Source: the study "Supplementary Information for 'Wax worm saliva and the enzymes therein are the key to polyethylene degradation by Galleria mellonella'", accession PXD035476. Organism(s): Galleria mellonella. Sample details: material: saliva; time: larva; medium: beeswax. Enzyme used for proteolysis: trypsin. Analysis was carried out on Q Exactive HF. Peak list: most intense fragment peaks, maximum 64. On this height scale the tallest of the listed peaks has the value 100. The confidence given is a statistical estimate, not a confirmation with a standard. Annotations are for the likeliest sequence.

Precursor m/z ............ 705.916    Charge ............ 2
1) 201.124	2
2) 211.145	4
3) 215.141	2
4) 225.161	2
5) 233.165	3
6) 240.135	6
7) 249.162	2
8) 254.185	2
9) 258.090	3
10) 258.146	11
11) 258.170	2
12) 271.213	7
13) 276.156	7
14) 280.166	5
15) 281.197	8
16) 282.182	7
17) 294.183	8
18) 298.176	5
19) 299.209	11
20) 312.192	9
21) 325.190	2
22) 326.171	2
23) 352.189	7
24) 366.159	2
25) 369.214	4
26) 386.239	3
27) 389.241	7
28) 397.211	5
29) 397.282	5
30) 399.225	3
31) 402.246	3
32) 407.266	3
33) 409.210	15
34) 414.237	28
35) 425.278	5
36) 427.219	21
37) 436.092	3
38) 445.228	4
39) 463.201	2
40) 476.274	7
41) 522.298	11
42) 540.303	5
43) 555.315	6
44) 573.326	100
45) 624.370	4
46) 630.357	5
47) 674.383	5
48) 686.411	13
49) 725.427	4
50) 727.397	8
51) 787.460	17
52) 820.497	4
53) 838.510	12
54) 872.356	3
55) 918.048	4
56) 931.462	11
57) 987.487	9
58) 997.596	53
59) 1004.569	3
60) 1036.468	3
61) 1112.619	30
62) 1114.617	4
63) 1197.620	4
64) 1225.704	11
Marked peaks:
276.156  y2 +EK
389.241  y3 +L
476.274  y4 +S
573.326  y5 +P
686.411  y6 +I
787.460  y7 +T
997.596  y9 +PI
1112.619  y10 +D
1225.704  y11 +L
299.209  b2 +[Carbamidomethyl]-KL
414.237  b3 +D
624.370  b5 +PI
725.427  b6 +T
838.510  b7 +I
258.146  y2-18
555.315  y5-18
281.197  b2-18
282.182  b2-17
397.211  b3-17
820.497  b7-18
1004.569  b9-18
271.213  a2
386.239  a3
201.124  int(SL)
211.145  int(PI)
215.141  int(IT)
280.166  int(IPS-18)
294.183  int(PIT-18)
298.176  int(IPS)
312.192  int(PIT)
326.171  int(LDP)
399.225  int(TIPS)
425.278  int(PITI)
427.219  int(DPIT)
What it could be:
* [Carbamidomethyl]-KLDPITIPSLEK, 60%
* K[Carbamidomethyl]LDPITIPSLEK, 30%
The doubt is over which residue is modified.
Neutral mass: 1409.817 Da